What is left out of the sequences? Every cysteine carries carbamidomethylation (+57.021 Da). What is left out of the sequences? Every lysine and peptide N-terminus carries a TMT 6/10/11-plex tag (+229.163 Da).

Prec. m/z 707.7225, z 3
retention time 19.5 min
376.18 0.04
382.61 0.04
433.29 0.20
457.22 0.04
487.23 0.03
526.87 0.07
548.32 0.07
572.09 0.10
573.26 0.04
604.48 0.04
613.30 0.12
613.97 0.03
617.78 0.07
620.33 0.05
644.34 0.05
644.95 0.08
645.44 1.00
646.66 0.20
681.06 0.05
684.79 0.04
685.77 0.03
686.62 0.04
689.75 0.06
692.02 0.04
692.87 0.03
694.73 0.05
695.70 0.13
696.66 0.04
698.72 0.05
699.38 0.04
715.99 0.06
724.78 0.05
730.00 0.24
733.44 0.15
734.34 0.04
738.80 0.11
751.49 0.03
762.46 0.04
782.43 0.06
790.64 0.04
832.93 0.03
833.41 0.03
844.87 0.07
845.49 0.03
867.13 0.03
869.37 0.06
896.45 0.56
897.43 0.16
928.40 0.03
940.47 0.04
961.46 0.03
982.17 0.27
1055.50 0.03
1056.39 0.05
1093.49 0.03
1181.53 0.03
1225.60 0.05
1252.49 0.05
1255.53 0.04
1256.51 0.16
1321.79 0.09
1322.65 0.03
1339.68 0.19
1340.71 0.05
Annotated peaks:
  376.18 y1
  433.29 y2
  457.22 b3
  548.32 y3
  613.30 y10(2+)
  620.33 b4
  645.44 y4
  730.00 b12-H2O(2+)
  733.44 b5
  734.34 b5 iso1
  738.80 b12(2+)
  751.49 y12(2+)
  782.43 y5
  832.93 y13(2+)
  844.87 b14(2+)
  869.37 y6
  896.45 b6
  897.43 b6 iso1
  940.47 y7
  1225.60 y10
  1321.79 b11-H2O
  1322.65 b11-H2O iso1
  1339.68 b11
  1340.71 b11 iso1
Leading candidate: GGIYLYPSTASHPDGK (firm)
PTMs: only the fixed ones; Elemental formula: C91[13C]8H151N21[15N]2O28; Calculated mass: 2120.1308 Da; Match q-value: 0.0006; Organism: Escherichia coli

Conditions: Taxonomy: Escherichia coli. Recorded for this sample: strain: DH5-alpha; material: cell lysate digest; medium: LB broth. Proteins were proteolysed with trypsin. Acquired on Orbitrap Fusion with CID. MS2 resolution: low (0.5 m/z tolerance).